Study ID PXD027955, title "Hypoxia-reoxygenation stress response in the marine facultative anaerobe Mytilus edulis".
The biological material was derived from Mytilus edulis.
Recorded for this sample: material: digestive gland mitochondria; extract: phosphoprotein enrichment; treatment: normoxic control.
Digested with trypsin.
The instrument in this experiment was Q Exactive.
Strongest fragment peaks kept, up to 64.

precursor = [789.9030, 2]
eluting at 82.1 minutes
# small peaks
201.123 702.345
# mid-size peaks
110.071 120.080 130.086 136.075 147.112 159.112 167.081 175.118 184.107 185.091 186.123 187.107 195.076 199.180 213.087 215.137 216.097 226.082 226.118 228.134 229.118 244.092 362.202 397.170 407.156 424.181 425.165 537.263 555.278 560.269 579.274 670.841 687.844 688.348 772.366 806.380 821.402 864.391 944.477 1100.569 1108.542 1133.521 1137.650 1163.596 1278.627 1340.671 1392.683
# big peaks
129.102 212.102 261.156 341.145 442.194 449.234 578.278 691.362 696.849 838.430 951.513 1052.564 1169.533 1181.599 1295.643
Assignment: VSPNETLFLESTNK (very strong)
Modifications: none; Bond coverage: 12 of 13; Neutral mass: 1577.791 Da
Peak identities:
120.080	F immonium
129.102	y1-H2O
130.086	y1-NH3
147.112	y1
159.112	a2
167.081	int(SP-H2O)
184.107	int(PN-CO)
185.091	int(SP)
187.107	b2
212.102	int(PN)
215.137	int(TL)
216.097	int(TN)
226.082	int(NE-H2O)
244.092	int(NE)
261.156	y2
341.145	int(PNE)
362.202	y3
442.194	int(PNET)
449.234	y4
555.278	int(PNETL)
560.269	y5-H2O
578.278	y5
687.844	y12-H2O++
688.348	y12-NH3++
691.362	y6
696.849	y12++
702.345	int(PNETLF)
821.402	y7-NH3
838.430	y7
951.513	y8
1052.564	y9
1163.596	y10-H2O
1181.599	y10
1278.627	y11-NH3
1295.643	y11
1392.683	y12